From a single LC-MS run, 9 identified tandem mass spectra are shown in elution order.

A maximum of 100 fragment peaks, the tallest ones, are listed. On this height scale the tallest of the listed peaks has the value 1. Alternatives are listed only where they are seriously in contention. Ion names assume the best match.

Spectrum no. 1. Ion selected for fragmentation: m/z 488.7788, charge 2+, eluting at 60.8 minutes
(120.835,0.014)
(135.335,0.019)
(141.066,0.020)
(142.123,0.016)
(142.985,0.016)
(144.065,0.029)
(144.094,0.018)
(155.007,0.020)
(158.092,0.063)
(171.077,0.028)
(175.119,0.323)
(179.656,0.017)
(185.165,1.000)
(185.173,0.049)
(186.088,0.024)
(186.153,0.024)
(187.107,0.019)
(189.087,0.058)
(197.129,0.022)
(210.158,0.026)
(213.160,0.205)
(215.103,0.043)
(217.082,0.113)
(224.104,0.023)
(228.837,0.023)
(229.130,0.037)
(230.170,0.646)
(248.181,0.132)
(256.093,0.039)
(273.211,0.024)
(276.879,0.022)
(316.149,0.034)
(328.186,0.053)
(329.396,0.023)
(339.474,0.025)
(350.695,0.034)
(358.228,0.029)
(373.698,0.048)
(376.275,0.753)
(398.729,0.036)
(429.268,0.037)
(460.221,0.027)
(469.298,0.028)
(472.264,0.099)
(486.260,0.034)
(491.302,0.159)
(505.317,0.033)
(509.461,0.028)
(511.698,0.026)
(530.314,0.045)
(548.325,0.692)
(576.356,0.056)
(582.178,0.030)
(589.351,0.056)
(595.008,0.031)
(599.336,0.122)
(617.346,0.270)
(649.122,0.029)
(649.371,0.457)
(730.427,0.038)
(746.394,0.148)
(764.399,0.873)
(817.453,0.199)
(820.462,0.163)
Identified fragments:
y1 +K(tmt) 376.275
y2 +D 491.302
y3 +G 548.325
y4 +T 649.371
y5 +D 764.399
b2 +LV 213.160
b3 +D 328.186
b5 +TG 486.260
y3-H2O 530.314
y5-H2O 746.394
y5-H2O(2+) 373.698
a2 185.165
internal-VD-CO 187.107
internal-DT-CO 189.087
internal-VD 215.103
internal-DT 217.082
internal-VDT 316.149
intact tag 230.170
Candidate sequences:
1. LVDTGDK(tmt): 95%
Backbone bonds with an ion: 5 of 6
Neutral mass: 975.543 Da
Stretches of unproven order: L1-V2

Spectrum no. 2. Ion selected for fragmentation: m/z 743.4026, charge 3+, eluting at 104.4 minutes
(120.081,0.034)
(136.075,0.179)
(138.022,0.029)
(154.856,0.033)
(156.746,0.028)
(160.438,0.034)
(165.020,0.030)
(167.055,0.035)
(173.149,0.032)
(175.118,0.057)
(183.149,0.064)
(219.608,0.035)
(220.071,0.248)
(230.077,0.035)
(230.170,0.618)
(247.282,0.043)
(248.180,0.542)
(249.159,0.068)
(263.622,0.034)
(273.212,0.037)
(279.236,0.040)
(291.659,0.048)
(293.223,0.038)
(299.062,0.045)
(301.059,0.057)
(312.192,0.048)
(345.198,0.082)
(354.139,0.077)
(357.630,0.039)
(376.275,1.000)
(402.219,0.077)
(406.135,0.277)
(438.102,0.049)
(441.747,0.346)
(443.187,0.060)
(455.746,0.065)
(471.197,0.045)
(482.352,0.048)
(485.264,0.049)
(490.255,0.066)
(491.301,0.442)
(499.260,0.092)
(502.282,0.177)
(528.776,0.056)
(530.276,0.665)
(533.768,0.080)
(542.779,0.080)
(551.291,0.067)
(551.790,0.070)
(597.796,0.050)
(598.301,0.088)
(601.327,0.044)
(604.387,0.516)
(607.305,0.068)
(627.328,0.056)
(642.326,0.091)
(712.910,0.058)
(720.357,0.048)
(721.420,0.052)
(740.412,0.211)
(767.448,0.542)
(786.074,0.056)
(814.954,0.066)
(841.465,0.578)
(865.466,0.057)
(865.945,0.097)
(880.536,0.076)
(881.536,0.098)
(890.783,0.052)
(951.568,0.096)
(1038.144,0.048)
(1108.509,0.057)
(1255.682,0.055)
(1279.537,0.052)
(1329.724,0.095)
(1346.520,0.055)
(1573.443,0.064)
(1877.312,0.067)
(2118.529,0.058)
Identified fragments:
y1 +K(tmt) 376.275
y2 +D 491.301
y3 +I 604.387
y4 +Y 767.448
y5 +L 880.536
y6 +A 951.568
b1 +(tmt)-D 345.198
b2 +G 402.219
b3 +Q 530.276
b4 +P 627.328
b5 +I 740.412
a3 502.282
Y immonium 136.075
intact tag 230.170
y5 M+1 881.536
Candidate sequences:
1. (tmt)-DGQPIM(ox)SSSQALYIDK(tmt) picked at isotope +1: 90%
Backbone bonds with an ion: 11 of 15
Neutral mass: 2227.186 Da (M+1 peak)
Stretches of unproven order: M6-Q10

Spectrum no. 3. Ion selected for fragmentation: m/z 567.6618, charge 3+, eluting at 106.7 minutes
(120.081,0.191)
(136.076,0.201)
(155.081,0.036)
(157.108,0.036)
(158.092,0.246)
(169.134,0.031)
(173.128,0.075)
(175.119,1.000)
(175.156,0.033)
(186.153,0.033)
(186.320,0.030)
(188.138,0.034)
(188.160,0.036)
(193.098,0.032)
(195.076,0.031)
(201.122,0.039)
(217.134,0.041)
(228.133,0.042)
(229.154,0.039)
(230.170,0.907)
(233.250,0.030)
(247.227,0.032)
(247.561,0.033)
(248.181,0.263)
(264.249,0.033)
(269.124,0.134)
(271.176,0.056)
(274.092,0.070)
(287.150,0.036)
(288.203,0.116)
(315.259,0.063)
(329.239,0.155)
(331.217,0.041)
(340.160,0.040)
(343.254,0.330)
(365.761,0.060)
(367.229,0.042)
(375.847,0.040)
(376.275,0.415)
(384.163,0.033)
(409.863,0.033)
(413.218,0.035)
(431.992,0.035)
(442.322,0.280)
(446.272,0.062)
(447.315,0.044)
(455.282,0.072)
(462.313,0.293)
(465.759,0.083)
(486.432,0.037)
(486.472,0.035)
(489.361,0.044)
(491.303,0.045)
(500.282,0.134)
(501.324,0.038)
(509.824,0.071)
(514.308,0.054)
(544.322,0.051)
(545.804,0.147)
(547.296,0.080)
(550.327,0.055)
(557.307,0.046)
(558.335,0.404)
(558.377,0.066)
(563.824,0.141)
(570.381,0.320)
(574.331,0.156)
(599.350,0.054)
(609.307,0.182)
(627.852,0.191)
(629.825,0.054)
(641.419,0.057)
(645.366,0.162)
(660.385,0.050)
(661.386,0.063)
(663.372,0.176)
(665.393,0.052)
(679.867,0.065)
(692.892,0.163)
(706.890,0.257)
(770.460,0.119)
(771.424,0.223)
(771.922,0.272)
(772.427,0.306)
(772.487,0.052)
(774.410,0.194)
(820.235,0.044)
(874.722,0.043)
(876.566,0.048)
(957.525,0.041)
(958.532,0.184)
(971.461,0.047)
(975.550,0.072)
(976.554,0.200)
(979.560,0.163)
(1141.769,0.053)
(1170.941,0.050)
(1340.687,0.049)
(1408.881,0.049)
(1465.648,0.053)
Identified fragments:
y1 +R 175.119
y2 +L 288.203
y4 +AS 446.272
y5 +Q 574.331
y6 +A 645.366
y7 +E 774.410
y8(2+) +R 465.759
y11(2+) +QAE 629.825
b1 +(tmt)-L 343.254
b2 +V 442.322
b3 +Q 570.381
b4 +A 641.419
b5 +E 770.460
b8(2+) +REA 563.824
b9(2+) +Q 627.852
b10(2+) +A 663.372
b11(2+) +S 706.890
y1-H2O 157.108
y1-NH3 158.092
y2-NH3 271.176
y5-NH3 557.307
y12-NH3 1340.687
a1 315.259
intact tag 230.170
Candidate sequences:
1. (tmt)-LVQAEREAQASLR picked at isotope +1: 99%
Backbone bonds with an ion: 12 of 12
Neutral mass: 1699.964 Da (M+1 peak)
Stretches of unproven order: none

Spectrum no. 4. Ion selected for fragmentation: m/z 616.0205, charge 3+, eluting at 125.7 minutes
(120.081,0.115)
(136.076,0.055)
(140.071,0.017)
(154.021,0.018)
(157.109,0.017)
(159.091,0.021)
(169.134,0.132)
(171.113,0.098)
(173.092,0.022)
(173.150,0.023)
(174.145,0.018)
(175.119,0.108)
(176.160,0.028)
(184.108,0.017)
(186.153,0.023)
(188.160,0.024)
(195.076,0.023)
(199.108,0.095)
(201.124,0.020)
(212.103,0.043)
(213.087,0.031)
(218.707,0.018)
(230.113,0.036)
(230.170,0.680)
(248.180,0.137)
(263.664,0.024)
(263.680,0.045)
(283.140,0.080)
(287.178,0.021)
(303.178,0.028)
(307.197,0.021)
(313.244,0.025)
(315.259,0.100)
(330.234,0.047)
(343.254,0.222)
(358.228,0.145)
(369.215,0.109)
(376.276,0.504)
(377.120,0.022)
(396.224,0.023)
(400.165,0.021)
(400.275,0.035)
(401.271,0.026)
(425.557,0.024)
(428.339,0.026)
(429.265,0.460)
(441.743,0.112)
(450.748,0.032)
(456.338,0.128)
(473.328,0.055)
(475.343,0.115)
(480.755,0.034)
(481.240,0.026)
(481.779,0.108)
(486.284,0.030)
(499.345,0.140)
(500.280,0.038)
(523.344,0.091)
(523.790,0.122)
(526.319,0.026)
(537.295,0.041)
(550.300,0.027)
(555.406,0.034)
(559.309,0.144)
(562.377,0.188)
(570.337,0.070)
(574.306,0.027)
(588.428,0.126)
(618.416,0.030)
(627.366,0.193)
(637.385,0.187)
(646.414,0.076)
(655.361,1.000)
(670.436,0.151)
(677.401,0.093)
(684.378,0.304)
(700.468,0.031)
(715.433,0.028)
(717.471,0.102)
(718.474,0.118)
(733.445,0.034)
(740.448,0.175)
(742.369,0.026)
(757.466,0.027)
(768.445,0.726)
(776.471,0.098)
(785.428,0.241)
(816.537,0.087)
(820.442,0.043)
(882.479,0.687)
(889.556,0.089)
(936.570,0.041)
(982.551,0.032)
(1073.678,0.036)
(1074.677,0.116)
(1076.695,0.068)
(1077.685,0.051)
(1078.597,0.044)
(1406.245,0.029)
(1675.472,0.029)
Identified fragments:
y1 +R 175.119
y3 +GA 303.178
y6 +PAV 570.337
y8 +GG 684.378
y9 +T 785.428
y10 +P 882.479
y10(2+) 441.743
y12 +PV 1078.597
b2 +(tmt)-GA 358.228
b3 +A 429.265
b4 +P 526.319
b5 +E 655.361
b6 +L 768.445
y1-H2O 157.109
a2 330.234
a3 401.271
a5 627.366
a6 740.448
internal-AV 171.113
internal-PT 199.108
internal-GGP 212.103
internal-GGPA 283.140
internal-PAVGA 396.224
internal-PTGGPA 481.240
intact tag 230.170
Candidate sequences:
1. (tmt)-GAAPELPVPTGGPAVGAR: 99%
Backbone bonds with an ion: 11 of 17
Neutral mass: 1845.040 Da
Stretches of unproven order: G1-A2, P7-V8, P13-V15, G16-A17

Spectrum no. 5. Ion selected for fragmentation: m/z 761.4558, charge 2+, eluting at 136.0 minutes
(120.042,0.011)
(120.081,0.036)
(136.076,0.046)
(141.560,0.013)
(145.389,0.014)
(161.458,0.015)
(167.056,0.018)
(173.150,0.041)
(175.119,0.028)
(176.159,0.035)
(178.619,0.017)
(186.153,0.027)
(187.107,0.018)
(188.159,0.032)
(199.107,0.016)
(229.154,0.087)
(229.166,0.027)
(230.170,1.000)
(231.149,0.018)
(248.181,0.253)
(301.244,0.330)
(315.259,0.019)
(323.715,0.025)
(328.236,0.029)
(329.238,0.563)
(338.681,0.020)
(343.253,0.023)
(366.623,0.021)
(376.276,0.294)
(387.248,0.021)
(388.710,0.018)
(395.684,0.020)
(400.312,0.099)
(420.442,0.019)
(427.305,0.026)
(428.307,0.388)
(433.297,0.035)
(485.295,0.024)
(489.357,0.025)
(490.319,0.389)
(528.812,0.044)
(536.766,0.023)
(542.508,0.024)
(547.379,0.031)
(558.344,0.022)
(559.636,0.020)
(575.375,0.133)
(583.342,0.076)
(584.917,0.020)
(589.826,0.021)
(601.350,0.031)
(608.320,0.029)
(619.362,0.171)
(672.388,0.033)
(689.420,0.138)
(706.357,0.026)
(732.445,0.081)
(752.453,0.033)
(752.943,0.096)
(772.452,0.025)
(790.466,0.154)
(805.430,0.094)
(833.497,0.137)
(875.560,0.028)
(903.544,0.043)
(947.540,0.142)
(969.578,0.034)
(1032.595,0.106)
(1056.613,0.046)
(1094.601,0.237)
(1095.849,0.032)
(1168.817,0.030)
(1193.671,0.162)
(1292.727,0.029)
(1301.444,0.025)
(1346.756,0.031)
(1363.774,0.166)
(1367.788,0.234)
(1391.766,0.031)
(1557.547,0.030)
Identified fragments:
y1 +K(tmt) 376.276
y2 +G 433.297
y3 +G 490.319
y4 +Q(deam) 619.362
y5 +L 732.445
y6 +T 833.497
y7 +N 947.540
y8 +F 1094.601
y9 +V 1193.671
b1 +(tmt)-V 329.238
b2 +V 428.307
b3 +F 575.375
b4 +N 689.420
b5 +T 790.466
b6 +L 903.544
b7 +Q(deam) 1032.595
y4-H2O 601.350
b4-NH3 672.388
b5-H2O 772.452
a1 301.244
a2 400.312
a3 547.379
a6 875.560
precursor-H2O(2+) 752.453
precursor-NH3(2+) 752.943
F immonium 120.081
intact tag 230.170
Candidate sequences:
1. (tmt)-VVFNTLQ(deam)GGK(tmt): 99%
Backbone bonds with an ion: 9 of 9
Neutral mass: 1520.897 Da
Stretches of unproven order: none

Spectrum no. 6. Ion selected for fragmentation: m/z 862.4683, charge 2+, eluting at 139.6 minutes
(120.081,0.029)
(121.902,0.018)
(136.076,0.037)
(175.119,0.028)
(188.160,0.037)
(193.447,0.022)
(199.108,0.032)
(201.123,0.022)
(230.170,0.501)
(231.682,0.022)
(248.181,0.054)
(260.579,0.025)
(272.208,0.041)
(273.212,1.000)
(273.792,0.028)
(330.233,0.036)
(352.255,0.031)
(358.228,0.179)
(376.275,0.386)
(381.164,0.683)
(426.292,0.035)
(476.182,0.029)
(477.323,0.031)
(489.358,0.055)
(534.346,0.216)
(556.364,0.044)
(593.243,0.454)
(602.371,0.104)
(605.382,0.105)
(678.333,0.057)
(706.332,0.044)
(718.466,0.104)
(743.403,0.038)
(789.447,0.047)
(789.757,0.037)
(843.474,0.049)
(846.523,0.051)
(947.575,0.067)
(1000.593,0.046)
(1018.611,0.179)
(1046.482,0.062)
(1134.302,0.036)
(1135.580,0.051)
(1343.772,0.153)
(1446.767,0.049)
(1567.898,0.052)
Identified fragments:
y1 +K(tmt) 376.275
y2 +T 477.323
y3 +G 534.346
y4 +A 605.382
y5 +L 718.466
y6 +Q 846.523
y7 +T 947.575
y8 +A 1018.611
y11 +PDI 1343.772
b1 +(tmt)-C(triox) 381.164
b3 +PD 593.243
b4 +I 706.332
y8-H2O 1000.593
a4 678.333
intact tag 230.170
Candidate sequences:
1. (tmt)-C(triox)PDIATQLAGTK(tmt): 90%
Backbone bonds with an ion: 10 of 11
Neutral mass: 1722.922 Da
Stretches of unproven order: P2-D3

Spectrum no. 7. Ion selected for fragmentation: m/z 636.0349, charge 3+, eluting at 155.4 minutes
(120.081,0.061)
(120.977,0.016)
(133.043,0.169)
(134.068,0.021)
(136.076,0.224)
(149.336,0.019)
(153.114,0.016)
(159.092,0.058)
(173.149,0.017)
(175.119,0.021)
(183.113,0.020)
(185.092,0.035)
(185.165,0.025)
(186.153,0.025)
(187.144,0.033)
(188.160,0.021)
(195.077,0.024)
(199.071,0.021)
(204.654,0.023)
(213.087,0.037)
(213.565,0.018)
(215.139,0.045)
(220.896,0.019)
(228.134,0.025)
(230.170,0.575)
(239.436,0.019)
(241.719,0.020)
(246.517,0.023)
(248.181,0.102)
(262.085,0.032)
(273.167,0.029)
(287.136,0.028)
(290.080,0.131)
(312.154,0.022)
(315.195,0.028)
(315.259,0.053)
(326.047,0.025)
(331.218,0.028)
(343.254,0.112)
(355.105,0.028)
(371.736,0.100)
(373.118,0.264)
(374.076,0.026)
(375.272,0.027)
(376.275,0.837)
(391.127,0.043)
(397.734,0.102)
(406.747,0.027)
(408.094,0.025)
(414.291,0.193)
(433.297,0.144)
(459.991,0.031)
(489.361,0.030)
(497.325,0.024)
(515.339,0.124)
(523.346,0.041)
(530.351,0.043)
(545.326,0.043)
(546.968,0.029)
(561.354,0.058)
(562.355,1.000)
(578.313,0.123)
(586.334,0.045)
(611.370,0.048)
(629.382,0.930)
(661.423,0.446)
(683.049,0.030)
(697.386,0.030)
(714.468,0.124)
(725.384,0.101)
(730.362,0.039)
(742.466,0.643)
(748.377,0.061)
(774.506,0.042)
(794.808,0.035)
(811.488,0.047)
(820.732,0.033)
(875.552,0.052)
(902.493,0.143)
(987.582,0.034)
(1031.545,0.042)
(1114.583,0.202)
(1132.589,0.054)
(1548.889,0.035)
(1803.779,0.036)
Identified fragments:
y1 +K(tmt) 376.275
y2 +W 562.355
y3 +V 661.423
y3(2+) 331.218
y4 +I 774.506
y5 +T 875.552
b1 +(tmt)-I 343.254
b2 +A 414.291
b3 +T 515.339
b4 +N 629.382
b5 +I 742.466
b6 +C(cam) 902.493
b7 +E 1031.545
b8 +T 1132.589
y2-NH3 545.326
y2-NH3(2+) 273.167
b3-H2O 497.325
b4-H2O 611.370
b8-H2O 1114.583
a1 315.259
a5 714.468
internal-TI-CO 187.144
internal-TI 215.139
internal-NI 228.134
internal-C(cam)E-CO 262.085
internal-ATN 287.136
internal-C(cam)E 290.080
internal-C(cam)ET-H2O 373.118
internal-C(cam)ET 391.127
C(cam) immonium 133.043
W immonium 159.092
intact tag 230.170
Candidate sequences:
1. (tmt)-IATNIC(cam)ETIVWK(tmt): 99%
Backbone bonds with an ion: 11 of 11
Neutral mass: 1905.083 Da
Stretches of unproven order: none

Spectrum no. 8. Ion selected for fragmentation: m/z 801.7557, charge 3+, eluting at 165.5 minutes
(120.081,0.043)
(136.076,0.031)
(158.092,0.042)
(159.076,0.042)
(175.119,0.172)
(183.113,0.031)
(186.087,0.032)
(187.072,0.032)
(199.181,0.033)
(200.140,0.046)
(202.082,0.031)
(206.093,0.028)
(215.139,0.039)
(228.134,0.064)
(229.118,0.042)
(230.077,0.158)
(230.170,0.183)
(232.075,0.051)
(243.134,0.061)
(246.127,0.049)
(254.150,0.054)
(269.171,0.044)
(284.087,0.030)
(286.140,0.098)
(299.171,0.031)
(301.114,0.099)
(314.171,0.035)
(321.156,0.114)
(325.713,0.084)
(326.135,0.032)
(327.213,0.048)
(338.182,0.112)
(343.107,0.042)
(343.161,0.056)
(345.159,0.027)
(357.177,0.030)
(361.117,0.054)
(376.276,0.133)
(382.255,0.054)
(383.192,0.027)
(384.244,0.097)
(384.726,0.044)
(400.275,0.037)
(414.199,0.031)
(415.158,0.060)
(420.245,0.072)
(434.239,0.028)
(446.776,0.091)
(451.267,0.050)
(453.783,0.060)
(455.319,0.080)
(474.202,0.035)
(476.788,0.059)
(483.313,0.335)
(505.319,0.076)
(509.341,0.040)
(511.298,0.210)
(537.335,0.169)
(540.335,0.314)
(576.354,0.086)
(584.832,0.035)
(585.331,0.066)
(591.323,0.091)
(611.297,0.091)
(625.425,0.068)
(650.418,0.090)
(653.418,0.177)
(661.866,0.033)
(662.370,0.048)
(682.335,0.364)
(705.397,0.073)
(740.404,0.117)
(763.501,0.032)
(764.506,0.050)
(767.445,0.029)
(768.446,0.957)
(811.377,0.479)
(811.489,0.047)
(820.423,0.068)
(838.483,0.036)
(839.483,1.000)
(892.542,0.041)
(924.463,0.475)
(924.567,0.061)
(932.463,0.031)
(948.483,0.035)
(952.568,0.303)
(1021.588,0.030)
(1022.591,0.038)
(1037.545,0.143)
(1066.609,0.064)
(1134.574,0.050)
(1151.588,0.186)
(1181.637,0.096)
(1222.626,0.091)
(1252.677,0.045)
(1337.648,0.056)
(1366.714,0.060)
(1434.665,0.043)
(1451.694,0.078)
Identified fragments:
y1 +R 175.119
y2 +Y 338.182
y3 +I 451.267
y4 +C(cam) 611.297
y5 +A 682.335
y6 +E 811.377
y7 +L 924.463
y8 +L 1037.545
y9 +N 1151.588
y10 +A 1222.626
y11 +D 1337.648
y12 +N 1451.694
y16(2+) 932.463
b2 +(tmt)-PG 384.244
b3 +V 483.313
b4 +G 540.335
b5 +L 653.418
b6 +D 768.446
b7 +A 839.483
b8 +I 952.568
b9 +N 1066.609
b10 +D 1181.637
b11 +A 1252.677
b12 +N 1366.714
y1-NH3 158.092
y2-NH3 321.156
y3-NH3 434.239
y12-NH3 1434.665
a3 455.319
a5 625.425
a7 811.489
a8 924.567
internal-DA-CO 159.076
internal-AN 186.087
internal-DA 187.072
internal-IN-CO 200.140
internal-ND-CO 202.082
internal-LE-CO 215.139
internal-IN 228.134
internal-LD 229.118
internal-ND 230.077
internal-AC(cam) 232.075
internal-LE 243.134
internal-GLD 286.140
internal-AIN 299.171
internal-NDA 301.114
internal-LEA 314.171
internal-EAC(cam)-H2O 343.107
internal-IND 343.161
internal-AC(cam)I 345.159
internal-GLDA 357.177
internal-EAC(cam) 361.117
internal-DAIN 414.199
internal-NDAN 415.158
internal-LEAC(cam) 474.202
Y immonium 136.076
intact tag 230.170
Candidate sequences:
1. (tmt)-PGVGLDAINDANLLEAC(cam)IYR: 99%
Backbone bonds with an ion: 18 of 19
Neutral mass: 2402.245 Da
Stretches of unproven order: P1-G2

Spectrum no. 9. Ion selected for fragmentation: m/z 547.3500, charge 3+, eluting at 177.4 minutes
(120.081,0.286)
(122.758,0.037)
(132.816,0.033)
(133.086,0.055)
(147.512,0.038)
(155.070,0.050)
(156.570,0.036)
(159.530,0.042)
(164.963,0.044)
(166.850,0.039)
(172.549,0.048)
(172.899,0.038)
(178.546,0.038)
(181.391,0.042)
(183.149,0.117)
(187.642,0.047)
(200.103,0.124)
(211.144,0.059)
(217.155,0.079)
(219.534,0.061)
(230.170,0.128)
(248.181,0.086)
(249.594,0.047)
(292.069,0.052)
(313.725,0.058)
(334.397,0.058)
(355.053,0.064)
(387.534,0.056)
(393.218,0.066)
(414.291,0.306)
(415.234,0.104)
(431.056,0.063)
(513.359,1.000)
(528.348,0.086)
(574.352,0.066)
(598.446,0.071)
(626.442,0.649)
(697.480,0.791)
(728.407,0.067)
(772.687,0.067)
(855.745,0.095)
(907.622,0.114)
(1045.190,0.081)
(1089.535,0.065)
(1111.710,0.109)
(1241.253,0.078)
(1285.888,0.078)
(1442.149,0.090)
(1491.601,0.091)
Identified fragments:
y2 +VV 217.155
b2 +(tmt)-AL 414.291
b3 +V 513.359
b4 +I 626.442
b5 +A 697.480
b7 +PL 907.622
b9 +FG 1111.710
a4 598.446
internal-PL-CO 183.149
internal-AQ 200.103
internal-PL 211.144
internal-PLFG 415.234
F immonium 120.081
intact tag 230.170
Candidate sequences:
1. (tmt)-ALVIAPLFGIAQVV: 99%
Backbone bonds with an ion: 7 of 13
Neutral mass: 1639.028 Da
Stretches of unproven order: A1-L2, P6-L7, F8-G9, I10-Q12

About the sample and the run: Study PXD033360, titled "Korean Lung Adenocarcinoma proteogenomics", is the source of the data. Biological source: Homo sapiens. Experimental condition: material: lung tissue; clinical group: never-smoker lung adenocarcinoma without EGFR or ALK alteration; extract: tryptic peptides, high-pH reversed-phase fraction, global proteome; fraction: 12. Enzyme: trypsin. The instrument in this experiment was Q Exactive; ions were fragmented by HCD.